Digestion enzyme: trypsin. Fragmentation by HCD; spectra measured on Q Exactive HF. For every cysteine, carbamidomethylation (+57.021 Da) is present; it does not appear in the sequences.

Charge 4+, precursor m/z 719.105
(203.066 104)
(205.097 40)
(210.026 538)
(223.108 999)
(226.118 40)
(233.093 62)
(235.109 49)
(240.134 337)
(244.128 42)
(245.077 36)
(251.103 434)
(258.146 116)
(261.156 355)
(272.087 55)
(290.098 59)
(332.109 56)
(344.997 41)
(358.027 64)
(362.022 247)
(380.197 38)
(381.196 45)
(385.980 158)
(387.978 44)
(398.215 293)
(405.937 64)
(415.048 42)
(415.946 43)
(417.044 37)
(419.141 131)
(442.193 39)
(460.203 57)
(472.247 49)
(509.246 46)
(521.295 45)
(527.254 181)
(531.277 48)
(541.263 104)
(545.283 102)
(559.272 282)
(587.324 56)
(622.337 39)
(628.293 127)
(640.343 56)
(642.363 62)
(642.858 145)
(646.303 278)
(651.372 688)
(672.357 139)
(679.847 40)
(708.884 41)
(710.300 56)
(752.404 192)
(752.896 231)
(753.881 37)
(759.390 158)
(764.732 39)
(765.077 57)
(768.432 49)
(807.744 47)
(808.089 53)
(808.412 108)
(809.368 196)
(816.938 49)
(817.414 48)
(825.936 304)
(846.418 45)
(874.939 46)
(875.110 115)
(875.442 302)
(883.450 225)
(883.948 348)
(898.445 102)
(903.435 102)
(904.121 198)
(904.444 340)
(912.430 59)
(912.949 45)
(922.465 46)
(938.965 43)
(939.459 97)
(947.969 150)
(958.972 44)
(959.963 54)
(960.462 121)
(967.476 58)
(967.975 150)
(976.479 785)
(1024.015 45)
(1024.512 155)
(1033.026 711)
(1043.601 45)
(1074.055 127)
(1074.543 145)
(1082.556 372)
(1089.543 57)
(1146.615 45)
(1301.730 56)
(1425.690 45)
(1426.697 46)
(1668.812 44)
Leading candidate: YSSDEKVLGEDFSDTRLYKIEHNK
Confidence in the match: 0.99
Not ruled out: none
Modifications: none
Formula: C126H193N33O44
Intensity explained: 70%
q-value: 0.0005
Precursor neutral mass: 2872.391 Da
Order not fixed by the main ion series: S3-D4, T15-Y18, N23-K24
Fragment annotation:
| m/z | ion |
|---|---|
| 203.066 | internal-SD |
| 223.108 | a2 |
| 233.093 | b2-18 |
| 235.109 | internal-FS |
| 240.134 | internal-EK-18 |
| 244.128 | y2-17 |
| 245.077 | internal-DE |
| 251.103 | b2 |
| 258.146 | internal-EK |
| 261.156 | y2 |
| 272.087 | internal-SSD-18 |
| 290.098 | internal-SSD |
| 332.109 | internal-SDE |
| 381.196 | y3-17 |
| 398.215 | y3 |
| 419.141 | internal-SSDE |
| 460.203 | internal-SDEK |
| 509.246 | y4-18 |
| 527.254 | y4 |
| 622.337 | y5-18 |
| 640.343 | y5 |
| 642.363 | y10-18^2+ |
| 642.858 | y10-17^2+ |
| 651.372 | y10^2+ |
| 708.884 | y11^2+ |
| 710.300 | b6 |
| 752.404 | y12^2+ |
| 764.732 | y19^3+ |
| 768.432 | y6 |
| 807.744 | y20^3+ |
| 809.368 | b7 |
| 816.938 | y13-18^2+ |
| 817.414 | y13-17^2+ |
| 825.936 | y13^2+ |
| 874.939 | y14-17^2+ |
| 875.110 | y22^3+ |
| 875.442 | y22^3+ M+1 |
| 883.450 | y14^2+ |
| 883.948 | y14^2+ M+1 |
| 904.121 | y23^3+ |
| 904.444 | b8-18 |
| 922.465 | b8 |
| 938.965 | y15-18^2+ |
| 939.459 | y15-17^2+ |
| 947.969 | y15^2+ |
| 967.476 | y16-18^2+ |
| 967.975 | y16-17^2+ |
| 976.479 | y16^2+ |
| 1024.015 | y17-18^2+ |
| 1024.512 | y17-17^2+ |
| 1033.026 | y17^2+ |
| 1074.055 | y18-17^2+ |
| 1082.556 | y18^2+ |
| 1146.615 | y19^2+ |
| 1301.730 | y10 |